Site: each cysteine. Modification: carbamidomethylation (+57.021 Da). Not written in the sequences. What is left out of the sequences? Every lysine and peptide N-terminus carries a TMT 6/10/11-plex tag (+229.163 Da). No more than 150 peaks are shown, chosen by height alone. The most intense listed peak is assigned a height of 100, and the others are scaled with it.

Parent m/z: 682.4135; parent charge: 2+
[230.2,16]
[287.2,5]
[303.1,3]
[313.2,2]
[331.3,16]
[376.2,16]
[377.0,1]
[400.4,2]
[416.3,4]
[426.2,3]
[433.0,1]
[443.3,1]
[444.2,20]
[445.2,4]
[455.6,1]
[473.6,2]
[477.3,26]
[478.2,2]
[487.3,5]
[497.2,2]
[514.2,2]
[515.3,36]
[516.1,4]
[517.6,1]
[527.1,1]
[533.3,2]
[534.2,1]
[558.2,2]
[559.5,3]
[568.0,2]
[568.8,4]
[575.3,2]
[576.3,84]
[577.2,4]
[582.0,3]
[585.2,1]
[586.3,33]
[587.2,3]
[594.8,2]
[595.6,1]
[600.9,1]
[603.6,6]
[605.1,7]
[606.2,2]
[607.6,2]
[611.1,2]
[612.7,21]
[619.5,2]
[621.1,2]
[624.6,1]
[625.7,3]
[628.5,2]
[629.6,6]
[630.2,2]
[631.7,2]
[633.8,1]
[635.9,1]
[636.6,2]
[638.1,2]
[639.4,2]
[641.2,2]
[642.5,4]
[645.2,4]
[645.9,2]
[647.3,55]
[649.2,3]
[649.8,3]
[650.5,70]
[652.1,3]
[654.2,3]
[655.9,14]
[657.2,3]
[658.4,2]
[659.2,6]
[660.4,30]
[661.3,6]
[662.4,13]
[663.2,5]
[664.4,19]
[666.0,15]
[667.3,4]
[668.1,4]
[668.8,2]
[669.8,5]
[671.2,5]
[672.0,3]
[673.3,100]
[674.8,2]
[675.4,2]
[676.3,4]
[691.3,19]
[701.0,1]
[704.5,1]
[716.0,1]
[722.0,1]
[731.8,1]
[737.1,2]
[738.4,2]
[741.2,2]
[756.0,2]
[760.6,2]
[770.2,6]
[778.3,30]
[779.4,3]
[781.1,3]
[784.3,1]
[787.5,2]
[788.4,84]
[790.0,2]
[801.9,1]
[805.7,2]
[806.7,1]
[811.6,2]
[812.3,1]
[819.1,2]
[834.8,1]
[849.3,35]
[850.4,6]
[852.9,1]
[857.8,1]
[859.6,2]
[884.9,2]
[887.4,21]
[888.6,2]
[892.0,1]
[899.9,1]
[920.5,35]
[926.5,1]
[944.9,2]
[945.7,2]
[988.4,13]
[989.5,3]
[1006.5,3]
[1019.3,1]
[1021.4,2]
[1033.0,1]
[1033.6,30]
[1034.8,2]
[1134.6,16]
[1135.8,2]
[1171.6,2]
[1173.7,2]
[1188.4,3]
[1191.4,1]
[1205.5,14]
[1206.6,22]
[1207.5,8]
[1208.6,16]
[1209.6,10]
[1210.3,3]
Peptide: TLAASDVTK
Confidence: 99%
Modified residues: only the fixed ones | Molecular formula: C54[13C]8H108N12[15N]2O19 | Error: +0.0 ppm | Intensity explained: 44% | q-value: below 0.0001 | Protein match: Serine/threonine-protein kinase SBK1 (Sbk1, Q8QZX0) | Location: 43-51 | Species: Mus musculus | Neutral mass: 1362.812 Da | Order taken from the database: none
Fragment matches: 303.1 [a1] | 331.3 [b1] | 376.2 [y1] | 426.2 [b2-H2O] | 444.2 [b2] | 445.2 [b2 isotope] | 477.3 [y2] | 478.2 [y2 isotope] | 487.3 [a3] | 497.2 [b3-H2O] | 515.3 [b3] | 516.1 [b3 isotope] | 576.3 [y3] | 577.2 [y3 isotope] | 586.3 [b4] | 587.2 [b4 isotope] | 691.3 [y4] | 778.3 [y5] | 779.4 [y5 isotope] | 788.4 [b6] | 849.3 [y6] | 850.4 [y6 isotope] | 887.4 [b7] | 920.5 [y7] | 988.4 [b8] | 989.5 [b8 isotope] | 1033.6 [y8]

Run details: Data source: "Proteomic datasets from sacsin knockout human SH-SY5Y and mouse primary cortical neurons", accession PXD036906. Species: Mus musculus. Proteolysis was carried out with trypsin. Fragmentation method: CID. Fragments were measured at unit resolution, so match them within 0.5 m/z.